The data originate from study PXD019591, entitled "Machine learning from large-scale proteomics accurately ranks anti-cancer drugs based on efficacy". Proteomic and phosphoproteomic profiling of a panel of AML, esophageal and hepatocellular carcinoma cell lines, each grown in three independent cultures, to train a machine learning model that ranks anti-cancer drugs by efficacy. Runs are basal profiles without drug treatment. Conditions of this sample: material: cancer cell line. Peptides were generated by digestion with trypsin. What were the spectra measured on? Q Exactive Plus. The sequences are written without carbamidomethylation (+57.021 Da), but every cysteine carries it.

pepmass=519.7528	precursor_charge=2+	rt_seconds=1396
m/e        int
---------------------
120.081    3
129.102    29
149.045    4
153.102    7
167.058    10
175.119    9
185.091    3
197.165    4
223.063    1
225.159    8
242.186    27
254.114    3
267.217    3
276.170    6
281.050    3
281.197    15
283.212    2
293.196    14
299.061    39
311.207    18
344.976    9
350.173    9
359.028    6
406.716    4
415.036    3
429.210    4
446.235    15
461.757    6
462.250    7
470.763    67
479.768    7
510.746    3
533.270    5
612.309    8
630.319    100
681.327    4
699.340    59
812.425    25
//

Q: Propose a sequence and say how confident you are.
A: KLS[Phospho]PSPSSR
Est. probability: 0.99

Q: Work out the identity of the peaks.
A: y1 (175.119), internal-PS (185.091), b2-NH3 (225.159), b2 (242.186), b3-H3PO4 (311.207), y7-H3PO4^2+ (350.173), y8-H3PO4^2+ (406.716), y4-NH3 (429.210), y4 (446.235), parent-H3PO4^2+ (470.763), parent-H2O^2+ (510.746), y5 (533.270), y6-H2O (612.309), y6 (630.319), y7-H3PO4 (699.340), y8-H3PO4 (812.425)

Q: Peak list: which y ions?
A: y1, y4, y5 and y6.